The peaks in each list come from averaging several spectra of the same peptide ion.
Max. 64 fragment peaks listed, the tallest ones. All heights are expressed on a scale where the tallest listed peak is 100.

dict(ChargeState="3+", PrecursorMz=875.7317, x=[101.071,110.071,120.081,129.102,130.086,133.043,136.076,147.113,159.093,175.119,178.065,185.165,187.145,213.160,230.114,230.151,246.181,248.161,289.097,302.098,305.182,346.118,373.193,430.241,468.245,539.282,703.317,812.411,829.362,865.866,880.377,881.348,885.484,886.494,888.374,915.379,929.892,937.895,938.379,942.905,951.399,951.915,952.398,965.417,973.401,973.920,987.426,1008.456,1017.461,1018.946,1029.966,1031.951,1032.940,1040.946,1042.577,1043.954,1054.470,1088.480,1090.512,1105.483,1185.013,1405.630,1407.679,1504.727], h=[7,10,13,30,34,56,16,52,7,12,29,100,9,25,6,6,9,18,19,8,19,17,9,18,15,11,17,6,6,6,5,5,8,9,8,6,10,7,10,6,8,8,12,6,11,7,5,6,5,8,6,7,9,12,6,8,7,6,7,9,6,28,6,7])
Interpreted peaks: y1+ (147.113) | y2+ (248.161) | y3+ (305.182) | y4+ (468.245) | y5+ (539.282) | y10+ (1105.483) | b2+ (213.160) | b3+ (373.193) | b18++ (987.426) | b19++ (1043.954) | y1-H2O+ (129.102) | y1-NH3+ (130.086) | y2-H2O+ (230.151) | y10-NH3+ (1088.480) | y20-NH3++ (1054.470) | a2+ (185.165) | int(C(+57.02)Q) (289.097) | int(C(+57.02)QG) (346.118) | immonium Q (101.071) | immonium H (110.071) | immonium F (120.081) | immonium C(cam) (133.043) | immonium Y (136.076)
Top candidate: VIC(+57.02)QGFTGSQGTFHSEQAIAYGTK, carrying a potassium ion in place of a proton (+37.956 Da) at an undetermined site
Assignment confidence: 0.90
Protein match: Succinate--CoA ligase [ADP-forming] subunit alpha (sucD, P0AGE9) | Species: Escherichia coli

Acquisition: Source organism: Escherichia coli. Fragmentation was done with HCD.